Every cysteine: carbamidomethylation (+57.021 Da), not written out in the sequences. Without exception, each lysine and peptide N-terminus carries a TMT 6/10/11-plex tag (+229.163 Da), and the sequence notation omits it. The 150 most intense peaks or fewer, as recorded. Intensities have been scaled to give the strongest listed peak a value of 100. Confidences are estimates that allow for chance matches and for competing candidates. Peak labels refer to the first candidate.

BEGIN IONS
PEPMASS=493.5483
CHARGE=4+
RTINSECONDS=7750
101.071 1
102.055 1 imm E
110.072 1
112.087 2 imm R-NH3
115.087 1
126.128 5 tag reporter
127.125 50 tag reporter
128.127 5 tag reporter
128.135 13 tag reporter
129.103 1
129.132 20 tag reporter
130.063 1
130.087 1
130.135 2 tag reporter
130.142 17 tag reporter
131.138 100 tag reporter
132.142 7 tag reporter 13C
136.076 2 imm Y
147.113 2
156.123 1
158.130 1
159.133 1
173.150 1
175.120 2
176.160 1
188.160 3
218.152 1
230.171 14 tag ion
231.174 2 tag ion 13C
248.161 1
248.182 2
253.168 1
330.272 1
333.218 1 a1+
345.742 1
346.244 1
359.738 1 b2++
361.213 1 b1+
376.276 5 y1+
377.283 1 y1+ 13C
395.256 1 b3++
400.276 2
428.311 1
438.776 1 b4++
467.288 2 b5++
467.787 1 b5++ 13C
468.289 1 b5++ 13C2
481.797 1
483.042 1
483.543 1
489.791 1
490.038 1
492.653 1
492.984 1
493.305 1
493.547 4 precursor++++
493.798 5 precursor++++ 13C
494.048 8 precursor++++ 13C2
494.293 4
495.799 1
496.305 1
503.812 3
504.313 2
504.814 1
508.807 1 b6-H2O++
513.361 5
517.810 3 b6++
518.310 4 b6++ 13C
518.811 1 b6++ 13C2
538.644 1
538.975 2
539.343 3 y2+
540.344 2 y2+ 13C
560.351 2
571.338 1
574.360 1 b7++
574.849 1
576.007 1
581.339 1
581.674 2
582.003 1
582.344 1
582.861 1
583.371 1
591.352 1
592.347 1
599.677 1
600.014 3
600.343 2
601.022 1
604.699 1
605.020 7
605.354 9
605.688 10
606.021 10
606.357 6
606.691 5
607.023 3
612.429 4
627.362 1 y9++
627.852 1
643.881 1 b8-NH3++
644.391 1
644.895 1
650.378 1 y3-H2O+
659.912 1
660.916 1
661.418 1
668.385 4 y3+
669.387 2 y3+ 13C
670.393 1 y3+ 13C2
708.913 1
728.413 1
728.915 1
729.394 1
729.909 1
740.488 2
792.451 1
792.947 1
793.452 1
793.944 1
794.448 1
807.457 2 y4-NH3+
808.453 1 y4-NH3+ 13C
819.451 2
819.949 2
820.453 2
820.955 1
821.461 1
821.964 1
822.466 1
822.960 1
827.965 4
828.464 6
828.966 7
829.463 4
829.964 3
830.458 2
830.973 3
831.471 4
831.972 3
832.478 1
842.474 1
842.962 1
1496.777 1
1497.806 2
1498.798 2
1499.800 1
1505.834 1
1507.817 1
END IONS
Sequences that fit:
- MKASGTLREYK, secure
PTMs: only the fixed ones
Mass error: +2.5 ppm
Matched intensity: 60%
Backbone bonds with an ion: 10 of 10
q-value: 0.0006
Protein match: Large ribosomal subunit protein eL20 (Rpl18a, P62717)
Residues: 1-11
Species: Mus musculus
Stretches of unproven order: none

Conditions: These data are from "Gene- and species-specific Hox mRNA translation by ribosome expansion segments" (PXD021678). The specimen is from Mus musculus. The sample: strain: C3H/10T1/2; material: cell lysate; extract: 4xS1m aptamer RNA pulldown, RNase A eluate. Protease used: trypsin. Mass spectrometer: LTQ Orbitrap Elite. Fragmentation method: HCD.